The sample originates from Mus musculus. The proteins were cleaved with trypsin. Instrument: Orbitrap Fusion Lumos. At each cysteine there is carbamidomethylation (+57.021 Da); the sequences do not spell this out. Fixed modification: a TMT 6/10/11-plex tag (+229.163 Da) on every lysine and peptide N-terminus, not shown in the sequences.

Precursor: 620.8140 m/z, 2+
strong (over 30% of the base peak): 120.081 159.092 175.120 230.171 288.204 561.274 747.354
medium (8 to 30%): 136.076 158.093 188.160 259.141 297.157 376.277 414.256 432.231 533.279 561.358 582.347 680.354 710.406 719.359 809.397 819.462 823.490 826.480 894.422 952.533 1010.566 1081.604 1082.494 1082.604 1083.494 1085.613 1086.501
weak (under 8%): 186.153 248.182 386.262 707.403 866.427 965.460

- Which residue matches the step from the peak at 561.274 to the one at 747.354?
  The spacing comes out at 186.080. That corresponds to tryptophan (W), residue mass 186.079.

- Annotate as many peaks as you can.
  [(175.120, "y1"), (680.354, "y5"), (809.397, "y6"), (432.231, "b2"), (561.274, "b3"), (747.354, "b4"), (894.422, "b5"), (965.460, "b6"), (158.093, "y1-NH3"), (259.141, "y2-NH3"), (533.279, "a3"), (719.359, "a4"), (866.427, "a5"), (120.081, "immonium F"), (159.092, "immonium W"), (230.171, "whole tag")]

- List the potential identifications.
  SDEWFATR 99%

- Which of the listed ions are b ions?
  b2, b3, b4, b5 and b6.

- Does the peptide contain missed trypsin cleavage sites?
  Zero missed sites.

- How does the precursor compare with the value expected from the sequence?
  Theoretical m/z 620.8116; mass error +3.8 ppm.

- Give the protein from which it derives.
  Glyoxalase domain-containing protein 4 (Glod4, Q9CPV4), residues 284 to 291.